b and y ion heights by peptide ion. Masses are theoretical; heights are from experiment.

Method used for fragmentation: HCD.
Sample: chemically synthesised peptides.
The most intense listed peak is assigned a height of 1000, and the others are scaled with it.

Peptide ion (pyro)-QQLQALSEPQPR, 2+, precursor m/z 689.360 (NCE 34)
497.283   1000 y4
713.358   960 y6
897.479   680 y8
552.278   640 b5
826.442   630 y7
353.182   530 b3
481.241   510 b4
240.098   310 b2
272.172   260 y2
626.326   230 y5
1025.537   140 y9
175.119   50 y1
400.230   30 y3
665.362   20 b6
1138.621   20 y10

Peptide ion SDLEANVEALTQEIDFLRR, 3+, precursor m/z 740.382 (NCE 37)
887.976   1000 y15++
591.373   640 y4
745.902   620 y12++
952.497   550 y16++
852.457   510 y14++
681.380   500 y11++
175.119   440 y1
203.066   380 b2
795.436   360 y13++
316.150   300 b3
1009.039   150 y17++
645.862   120 y10++
589.320   110 y9++
445.193   100 b4
1177.632   80 y9
819.484   70 y6
296.190   60 y4++
706.399   60 y5
410.245   40 y6++
516.230   40 b5
538.796   40 y8++
948.526   30 y7
1076.585   30 y8
1290.716   30 y10
1361.754   30 y11
331.220   20 y2
444.304   20 y3
729.341   20 b7
1066.553   20 y18++
1490.796   20 y12
474.767   10 y7++

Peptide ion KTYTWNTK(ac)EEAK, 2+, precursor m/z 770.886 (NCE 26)
1412.669   1000 y11
1047.510   896 y8
1311.622   857 y10
1148.558   649 y9
218.150   610 y2
861.431   455 y7
1323.622   390 b10
347.193   221 y3
476.235   221 y4
1194.579   208 b9
747.388   195 y6
147.113   169 y1
230.150   156 b2
662.314   143 b10++
697.833   143 b11++
706.838   143 y11++
393.213   130 b3

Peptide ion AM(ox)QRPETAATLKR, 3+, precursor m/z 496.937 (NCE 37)
635.865   1000 y11++
588.383   760 y5
517.346   730 y4
175.119   590 y1
659.420   380 y6
416.298   300 y3
986.563   240 y9
760.468   220 y7
303.214   210 y2
571.836   180 y10++
709.383   160 y12++
729.335   160 b6
294.695   150 y5++
259.176   130 y4++
503.239   120 b4
219.080   110 b2
415.695   110 b7++
830.383   100 b7
365.171   80 b6++
901.420   80 b8
252.123   60 b4++
330.214   60 y6++
493.785   60 y9++
451.213   50 b8++
889.510   40 y8
972.457   30 b9
208.653   20 y3++
347.138   20 b3
380.737   20 y7++
300.650   10 b5++

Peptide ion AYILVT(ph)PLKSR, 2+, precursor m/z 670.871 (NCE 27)
600.383   1000 y5
348.192   960 b3
553.820   860 y9++
235.108   840 b2
497.278   690 y8++
880.465   670 y7
993.549   640 y8
781.397   430 y6
461.276   400 b4
1106.633   200 y9
635.352   190 y10++
560.344   150 b5
262.151   120 y2
390.246   120 y3
175.119   70 y1
440.736   70 y7++

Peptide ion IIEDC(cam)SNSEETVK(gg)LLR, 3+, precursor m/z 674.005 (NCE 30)
643.425   1000 y4
897.420   850 y14++
227.175   840 b2
843.541   730 y6
972.584   690 y7
401.287   630 y3
175.119   520 y1
1188.658   450 y9
288.203   390 y2
742.493   380 y5
832.899   370 y13++
775.386   340 y12++
1101.626   340 y8
953.962   270 y15++
1302.701   230 y10
1389.733   220 y11
695.370   130 y11++
651.854   100 y10++
356.218   80 b3
371.750   80 y5++
422.274   80 y6++
832.351   60 b7
322.216   50 y4++
471.245   50 b4
594.833   50 y9++
1048.425   40 b9

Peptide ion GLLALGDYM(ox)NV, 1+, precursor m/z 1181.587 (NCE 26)
827.360   1000 y7
898.398   610 y8
714.276   560 y6
803.430   520 b8
355.234   420 b4
542.228   420 y4
950.465   420 b9
379.165   340 y3
640.366   290 b7
1011.482   290 y9
1064.508   260 b10
468.318   220 b5
284.197   170 b3
657.255   130 y5
525.340   80 b6
232.129   20 y2

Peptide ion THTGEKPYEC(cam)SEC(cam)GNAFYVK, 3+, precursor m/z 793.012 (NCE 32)
239.114   1000 b2
958.445   210 y8
409.245   200 y3
1069.962   200 y18++
246.181   190 y2
147.113   180 y1
798.414   170 y7
340.162   150 b3
911.362   150 b16++
1174.520   140 y10
556.313   120 y4
1334.550   110 y11
1087.488   100 y9
1723.709   100 y14
526.226   80 b5
1019.438   80 y17++
875.843   70 b15++
627.350   60 y5
654.321   60 b6
862.358   60 y14++
710.296   50 b12++
926.406   50 y15++
602.259   40 b10++
984.896   40 b17++
1043.479   40 b9
1463.593   40 y12
741.393   30 y6
790.311   30 b13++
818.822   30 b14++
376.190   20 b7++
457.722   20 b8++
479.726   20 y8++
522.243   20 b9++
645.775   20 b11++
914.437   20 b8
1066.428   20 b18++
1203.510   20 b10
1419.584   20 b12
397.183   10 b4
1290.542   10 b11
1626.656   10 y13